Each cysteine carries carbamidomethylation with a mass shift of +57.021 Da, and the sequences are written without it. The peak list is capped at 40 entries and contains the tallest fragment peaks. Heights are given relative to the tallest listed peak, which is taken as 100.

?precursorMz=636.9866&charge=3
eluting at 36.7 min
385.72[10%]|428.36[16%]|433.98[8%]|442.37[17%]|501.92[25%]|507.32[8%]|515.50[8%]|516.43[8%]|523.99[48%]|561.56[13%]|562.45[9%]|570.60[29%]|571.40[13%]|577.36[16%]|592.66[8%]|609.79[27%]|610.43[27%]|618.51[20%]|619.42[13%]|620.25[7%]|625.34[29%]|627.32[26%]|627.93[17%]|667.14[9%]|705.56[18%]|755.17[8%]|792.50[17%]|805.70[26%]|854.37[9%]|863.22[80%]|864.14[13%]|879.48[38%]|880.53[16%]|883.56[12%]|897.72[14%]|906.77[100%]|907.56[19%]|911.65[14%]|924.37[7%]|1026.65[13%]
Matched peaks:
  385.72 b7++
  442.37 b8++
  570.60 y10++
  577.36 y5+
  618.51 y11-H2O++
  627.32 y11++
  667.14 b12++
  705.56 y6+ or y12++
  755.17 y13++
  792.50 y7+
  805.70 y14++
  863.22 y15++
  879.48 y8+
  880.53 y8+ iso1
  883.56 b8+
  906.77 y16++
  1026.65 y9+
Putative IDs:
1) PSDTVRNLFSSQGIMEK (prob. 99%)
Calculated monoisotopic mass: 1907.9411 Da | Precursor error: -1.6 ppm | Matched intensity: 56% | Bonds covered: 10 of 16 | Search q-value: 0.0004 | Measured neutral mass: 1907.938 Da

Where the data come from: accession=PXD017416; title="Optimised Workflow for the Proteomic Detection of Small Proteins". Sampled organism(s): Bacillus subtilis subsp. subtilis str. 168. Sample conditions: strain: 168 trp+; material: cells (intracellular proteins); extract: Lys-C digest; method: LTQ Orbitrap Elite, CID. The method of fragmentation was CID. The fragment scans are low resolution (about ±0.5 m/z).